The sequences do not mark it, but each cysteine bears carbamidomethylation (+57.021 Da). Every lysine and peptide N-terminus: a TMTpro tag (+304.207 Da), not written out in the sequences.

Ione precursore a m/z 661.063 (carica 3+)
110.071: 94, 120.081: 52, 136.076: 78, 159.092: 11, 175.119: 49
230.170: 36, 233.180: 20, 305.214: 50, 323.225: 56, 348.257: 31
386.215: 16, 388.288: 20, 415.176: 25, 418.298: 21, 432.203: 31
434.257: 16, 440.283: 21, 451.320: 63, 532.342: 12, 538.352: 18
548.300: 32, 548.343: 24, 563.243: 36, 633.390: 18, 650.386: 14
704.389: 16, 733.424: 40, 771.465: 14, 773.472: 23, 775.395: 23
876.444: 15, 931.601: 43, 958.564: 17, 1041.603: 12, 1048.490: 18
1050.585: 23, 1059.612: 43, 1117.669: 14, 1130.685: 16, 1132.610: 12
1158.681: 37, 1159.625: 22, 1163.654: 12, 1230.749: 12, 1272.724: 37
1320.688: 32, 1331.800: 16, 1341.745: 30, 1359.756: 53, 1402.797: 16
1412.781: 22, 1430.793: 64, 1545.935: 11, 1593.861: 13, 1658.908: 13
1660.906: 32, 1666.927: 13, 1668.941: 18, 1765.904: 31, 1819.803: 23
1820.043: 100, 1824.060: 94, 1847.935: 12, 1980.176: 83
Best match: MTLTLADLKPNR (fairly high)
PTMs: only the fixed ones; Chemical formula: C75[13C]14H155N19[15N]4O24S; Calculated mass: 1980.1687 Da; Share of listed intensity explained: 17%; Backbone bonds with an ion: 8 of 11; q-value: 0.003; Order not fixed by the main ion series: T2-L3, A6-D7, P10-N11
Assigned peaks:
175.119,y1 +R
386.215,y3 +PN
931.601,y5 +LK
1117.669,y7 +AD
1230.749,y8 +L
1331.800,y9 +T
1545.935,y11 +TL
773.472,y11^2+
650.386,b3 +MTL
1050.585,b7
1163.654,b8 +L
733.424,b4-H2O
305.214,tag ion

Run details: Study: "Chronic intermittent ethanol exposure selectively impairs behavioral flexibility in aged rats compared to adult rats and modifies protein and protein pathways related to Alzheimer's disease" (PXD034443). Organism of origin: Rattus norvegicus. Sample details: material: hippocampus; time: aged (70 weeks old at start); tmt mix: ethanol gavage and water gavage rats; fraction: 22. Digestion enzyme: trypsin. The mass spectrometer was Q Exactive HF.